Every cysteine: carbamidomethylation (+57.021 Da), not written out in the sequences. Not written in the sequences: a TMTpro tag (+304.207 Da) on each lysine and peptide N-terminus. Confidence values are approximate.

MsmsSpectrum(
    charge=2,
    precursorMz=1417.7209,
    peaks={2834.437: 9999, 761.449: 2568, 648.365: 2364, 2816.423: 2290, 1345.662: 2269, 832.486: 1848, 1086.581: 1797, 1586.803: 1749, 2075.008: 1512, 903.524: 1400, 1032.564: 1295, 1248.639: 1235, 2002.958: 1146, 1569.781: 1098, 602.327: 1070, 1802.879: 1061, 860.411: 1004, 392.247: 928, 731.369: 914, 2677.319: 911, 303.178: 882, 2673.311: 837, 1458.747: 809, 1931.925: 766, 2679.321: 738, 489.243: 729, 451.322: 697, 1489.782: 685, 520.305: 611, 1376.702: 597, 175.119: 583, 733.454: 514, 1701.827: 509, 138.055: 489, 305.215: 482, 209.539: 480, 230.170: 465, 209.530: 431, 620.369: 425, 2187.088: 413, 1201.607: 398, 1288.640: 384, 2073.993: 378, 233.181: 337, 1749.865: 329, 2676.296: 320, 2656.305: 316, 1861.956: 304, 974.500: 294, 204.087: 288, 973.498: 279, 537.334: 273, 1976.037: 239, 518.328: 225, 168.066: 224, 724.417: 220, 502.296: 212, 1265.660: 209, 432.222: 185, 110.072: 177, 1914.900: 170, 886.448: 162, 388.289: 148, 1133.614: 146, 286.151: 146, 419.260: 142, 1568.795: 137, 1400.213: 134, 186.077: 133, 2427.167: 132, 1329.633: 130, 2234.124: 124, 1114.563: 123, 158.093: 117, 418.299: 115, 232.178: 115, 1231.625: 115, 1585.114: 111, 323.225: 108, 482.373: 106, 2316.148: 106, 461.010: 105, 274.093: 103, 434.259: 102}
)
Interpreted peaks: 175.119 = y1 | 303.178 = y2 | 432.222 = y3 | 489.243 = y4 | 602.327 = y5 | 731.369 = y6 | 860.411 = y7 | 973.498 = y8 | 1086.581 = y9 | 1201.607 = y10 | 1288.640 = y11 | 1345.662 = y12 | 1458.747 = y13 | 1586.803 = y14 | 1701.827 = y15 | 1802.879 = y16 | 1931.925 = y17 | 2002.958 = y18 | 2073.993 = y19 | 2187.088 = y20 | 392.247 = b1 | 520.305 = b2 | 648.365 = b3 | 761.449 = b4 | 832.486 = b5 | 903.524 = b6 | 1032.564 = b7 | 1133.614 = b8 | 1248.639 = b9 | 1376.702 = b10 | 1489.782 = b11 | 1861.956 = b15 | 158.093 = y1-NH3 | 286.151 = y2-NH3 | 1568.795 = y14-H2O | 1569.781 = y14-NH3 | 1914.900 = y17-NH3 | 502.296 = b2-H2O | 1231.625 = b9-NH3 | 620.369 = a3 | 733.454 = a4 | 2834.437 = precursor | 305.215 = cleaved tag | 974.500 = y8 iso1
Peptide candidates:
- SQQIAAETDQIGSDIIEELGEQR - 99%
Formula: C112[13C]7H197N31[15N]2O46
Monoisotopic mass: 2833.4266 Da
Precursor error: +0.2 ppm
Matched intensity: 76%
Protein match: Vesicle transport through interaction with t-SNAREs homolog 1B isoform X1 (VTI1B, A0A9F2WKU3)
Position in protein: 150-172
Neutral mass: 2833.427 Da
Stretches of unproven order: none

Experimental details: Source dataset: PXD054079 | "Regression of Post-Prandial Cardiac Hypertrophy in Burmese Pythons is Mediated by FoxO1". Sample from Python bivittatus. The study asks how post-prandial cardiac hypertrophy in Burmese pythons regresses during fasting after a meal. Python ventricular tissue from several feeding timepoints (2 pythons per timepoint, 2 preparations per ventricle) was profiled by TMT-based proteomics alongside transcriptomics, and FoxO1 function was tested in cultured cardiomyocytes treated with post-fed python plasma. The sample: material: heart ventricle tissue; mixed: pooled feeding timepoints (TMT multiplex). Digestion of the proteins employed trypsin. Instrument used: Q Exactive HF-X. These are deconvoluted peaks, so an ion of higher charge, the precursor included, can appear at its 1+ m/z.